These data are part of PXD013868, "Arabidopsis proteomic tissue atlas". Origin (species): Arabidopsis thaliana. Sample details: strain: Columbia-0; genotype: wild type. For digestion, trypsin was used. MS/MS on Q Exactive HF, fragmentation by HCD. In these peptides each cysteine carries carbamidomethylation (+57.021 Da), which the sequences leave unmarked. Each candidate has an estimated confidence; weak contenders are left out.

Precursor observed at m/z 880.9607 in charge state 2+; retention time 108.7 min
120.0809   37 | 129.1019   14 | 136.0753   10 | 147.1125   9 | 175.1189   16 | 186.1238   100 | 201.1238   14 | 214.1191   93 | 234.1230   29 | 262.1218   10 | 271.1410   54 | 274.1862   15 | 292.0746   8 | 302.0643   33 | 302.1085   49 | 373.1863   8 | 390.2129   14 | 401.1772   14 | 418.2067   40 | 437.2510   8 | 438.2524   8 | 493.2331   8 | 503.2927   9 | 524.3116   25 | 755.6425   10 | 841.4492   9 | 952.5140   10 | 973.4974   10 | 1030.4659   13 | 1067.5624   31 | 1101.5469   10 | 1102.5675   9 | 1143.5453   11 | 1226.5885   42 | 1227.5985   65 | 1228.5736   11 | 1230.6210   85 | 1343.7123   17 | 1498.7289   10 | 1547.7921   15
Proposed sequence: NVGFIYDVTDITLYK
ID confidence: 99%
Other contenders: none in contention
Modified residues: none
Chemical formula: C83H125N17O25
Calculated monoisotopic mass: 1759.9033 Da
Matched intensity: 58%
Bonds covered: 7 of 14
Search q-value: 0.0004
Fragment ions: y1 +K (147.1125), y4 +TLY (524.3116), y9 (1067.5624), y10 +Y (1230.6210), y11 +I (1343.7123), y13 +GF (1547.7921), b2 +NV (214.1191), b3 +G (271.1410), b4 +F (418.2067), y1-H2O (129.1019), b4-NH3 (401.1772), a2 (186.1238), a4 (390.2129), int VT (201.1238), imm(F) (120.0809), imm(Y) (136.0753)